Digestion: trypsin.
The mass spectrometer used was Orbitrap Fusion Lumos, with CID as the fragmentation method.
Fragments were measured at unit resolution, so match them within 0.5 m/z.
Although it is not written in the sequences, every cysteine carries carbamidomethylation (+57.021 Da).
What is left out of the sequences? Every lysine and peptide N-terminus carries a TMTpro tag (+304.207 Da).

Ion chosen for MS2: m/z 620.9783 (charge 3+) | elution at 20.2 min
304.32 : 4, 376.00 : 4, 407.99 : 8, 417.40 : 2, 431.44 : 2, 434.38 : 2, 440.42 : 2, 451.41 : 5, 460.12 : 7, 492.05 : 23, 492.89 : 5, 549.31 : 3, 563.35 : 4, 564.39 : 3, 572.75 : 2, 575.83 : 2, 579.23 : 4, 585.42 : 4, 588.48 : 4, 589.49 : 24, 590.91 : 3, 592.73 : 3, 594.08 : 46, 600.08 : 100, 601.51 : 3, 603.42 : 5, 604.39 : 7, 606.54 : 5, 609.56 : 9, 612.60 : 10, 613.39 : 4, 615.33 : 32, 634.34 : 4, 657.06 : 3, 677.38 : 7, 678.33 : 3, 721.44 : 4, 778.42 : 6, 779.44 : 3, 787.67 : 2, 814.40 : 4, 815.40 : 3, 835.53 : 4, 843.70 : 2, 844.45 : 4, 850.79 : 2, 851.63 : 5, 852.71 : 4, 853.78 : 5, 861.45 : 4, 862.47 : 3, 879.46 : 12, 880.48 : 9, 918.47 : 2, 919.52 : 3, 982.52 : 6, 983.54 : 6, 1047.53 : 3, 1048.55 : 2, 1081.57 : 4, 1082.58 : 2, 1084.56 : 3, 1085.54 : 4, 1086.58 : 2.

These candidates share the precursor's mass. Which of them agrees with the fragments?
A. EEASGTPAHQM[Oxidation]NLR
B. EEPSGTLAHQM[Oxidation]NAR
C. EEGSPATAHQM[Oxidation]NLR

Option A, EEASGTPAHQM[Oxidation]NLR.

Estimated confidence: 0.99
Fragment matches:
407.99: y6²⁺
434.38: b1
492.05: y8²⁺
549.31: y4
563.35: b2
615.33: parent-H2O³⁺
634.34: b3
677.38: y5
678.33: y5 isotope
721.44: b4
778.42: b5
779.44: b5 isotope
814.40: y6
861.45: b6-H2O
862.47: b6-H2O isotope
879.46: b6
880.48: b6 isotope
982.52: y8
1047.53: b8